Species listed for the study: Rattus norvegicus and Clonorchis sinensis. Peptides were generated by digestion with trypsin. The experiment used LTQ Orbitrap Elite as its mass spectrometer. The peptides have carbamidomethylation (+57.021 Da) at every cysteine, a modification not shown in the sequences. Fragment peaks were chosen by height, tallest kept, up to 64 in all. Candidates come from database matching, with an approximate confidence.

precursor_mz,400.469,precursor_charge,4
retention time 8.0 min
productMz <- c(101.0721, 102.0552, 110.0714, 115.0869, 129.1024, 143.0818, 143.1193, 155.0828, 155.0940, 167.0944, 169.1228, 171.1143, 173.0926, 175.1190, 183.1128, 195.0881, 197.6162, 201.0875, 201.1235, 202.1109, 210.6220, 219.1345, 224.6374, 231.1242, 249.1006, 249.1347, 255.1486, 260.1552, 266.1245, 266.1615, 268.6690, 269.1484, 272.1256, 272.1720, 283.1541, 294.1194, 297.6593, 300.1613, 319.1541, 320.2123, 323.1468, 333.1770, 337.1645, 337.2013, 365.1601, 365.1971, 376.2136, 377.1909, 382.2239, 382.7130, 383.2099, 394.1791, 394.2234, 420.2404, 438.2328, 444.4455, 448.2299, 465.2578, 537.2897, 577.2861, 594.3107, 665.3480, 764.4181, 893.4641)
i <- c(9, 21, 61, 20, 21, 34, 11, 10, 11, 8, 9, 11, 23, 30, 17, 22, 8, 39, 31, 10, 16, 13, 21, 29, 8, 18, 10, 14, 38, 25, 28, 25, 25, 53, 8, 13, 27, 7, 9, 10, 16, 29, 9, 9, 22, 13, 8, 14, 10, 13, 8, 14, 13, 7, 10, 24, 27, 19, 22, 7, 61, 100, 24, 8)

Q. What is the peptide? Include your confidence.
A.
1. KHQAVAAEVAGHQPR - 99%

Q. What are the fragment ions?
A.
101.07 → Q immonium
102.06 → E immonium
110.07 → H immonium
115.09 → int AA-CO
143.08 → int AA
143.12 → int AV-CO
167.09 → int GH-CO
171.11 → int AV
173.09 → int AE-CO
175.12 → y1
195.09 → int GH
197.62 → b3²⁺
201.09 → int AE
249.13 → b2-NH3
255.15 → y2-NH3
266.12 → int HQ
266.16 → b2
269.15 → y4²⁺
272.13 → int AAE
272.17 → y2
297.66 → y5²⁺
323.15 → int GHQ
333.18 → y6²⁺
337.16 → int HQA
376.21 → b3-H2O
377.19 → b3-NH3
382.71 → y7²⁺
394.22 → b3
438.23 → y8-H2O²⁺
448.23 → b4-NH3
465.26 → b4
537.29 → y4
577.29 → y5-NH3
594.31 → y5
665.35 → y6
764.42 → y7
893.46 → y8